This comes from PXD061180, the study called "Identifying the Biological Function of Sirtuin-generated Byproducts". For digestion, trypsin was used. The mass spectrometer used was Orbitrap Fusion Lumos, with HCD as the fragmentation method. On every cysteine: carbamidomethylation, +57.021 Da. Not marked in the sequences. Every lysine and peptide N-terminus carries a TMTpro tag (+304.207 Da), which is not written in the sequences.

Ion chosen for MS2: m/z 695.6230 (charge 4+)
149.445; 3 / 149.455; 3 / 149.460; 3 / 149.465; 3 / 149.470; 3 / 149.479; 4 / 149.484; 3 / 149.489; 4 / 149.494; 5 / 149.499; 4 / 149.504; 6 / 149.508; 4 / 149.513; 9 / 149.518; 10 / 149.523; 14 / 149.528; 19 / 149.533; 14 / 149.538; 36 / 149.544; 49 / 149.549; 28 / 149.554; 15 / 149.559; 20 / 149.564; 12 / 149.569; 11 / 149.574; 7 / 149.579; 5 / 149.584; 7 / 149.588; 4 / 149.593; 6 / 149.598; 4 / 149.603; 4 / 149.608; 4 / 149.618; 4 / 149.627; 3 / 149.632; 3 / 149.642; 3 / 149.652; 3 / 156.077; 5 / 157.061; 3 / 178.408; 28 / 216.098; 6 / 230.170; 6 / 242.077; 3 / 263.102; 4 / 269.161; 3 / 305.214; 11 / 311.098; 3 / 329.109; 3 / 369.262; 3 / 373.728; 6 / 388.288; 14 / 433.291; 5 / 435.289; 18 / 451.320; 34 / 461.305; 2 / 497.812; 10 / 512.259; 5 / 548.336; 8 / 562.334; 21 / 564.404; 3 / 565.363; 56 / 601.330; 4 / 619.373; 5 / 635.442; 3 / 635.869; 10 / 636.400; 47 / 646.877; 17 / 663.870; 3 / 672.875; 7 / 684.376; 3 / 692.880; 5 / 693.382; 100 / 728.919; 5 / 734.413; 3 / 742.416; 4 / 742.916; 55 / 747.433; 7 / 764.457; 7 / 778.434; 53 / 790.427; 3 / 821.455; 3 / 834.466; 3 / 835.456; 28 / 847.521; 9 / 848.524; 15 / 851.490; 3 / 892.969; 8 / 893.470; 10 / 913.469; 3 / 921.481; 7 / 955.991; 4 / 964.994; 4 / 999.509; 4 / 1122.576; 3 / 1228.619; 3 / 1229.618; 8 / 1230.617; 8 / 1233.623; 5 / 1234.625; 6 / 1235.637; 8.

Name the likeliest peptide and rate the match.
KQEEFDVANN(deam)GSSQANK
Match probability: 98%
Could also be: none

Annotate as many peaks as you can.
216.10 = int(SQ) | 263.10 = int(FD) | 305.21 = cleaved tag | 369.26 = b1++ | 433.29 = b2++ | 451.32 = y1+ | 497.81 = b3++ | 548.34 = y2-NH3+ | 562.33 = b4++ | 565.36 = y2+ | 619.37 = y3-NH3+ | 635.87 = b5++ | 636.40 = y3+ | 684.38 = b6-H2O++ | 693.38 = b6++ | 742.92 = b7++ | 747.43 = y4-NH3+ | 764.46 = y4+ | 778.43 = b8++ | 834.47 = y5-NH3+ | 835.46 = b9++ | 851.49 = y5+ | 892.97 = b10++ | 893.47 = b10++ iso1 | 921.48 = b11++ | 955.99 = b12-H2O++ | 964.99 = b12++ | 999.51 = b13-H2O++

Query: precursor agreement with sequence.
Against the calculated m/z of 695.6224, the error is +0.8 ppm.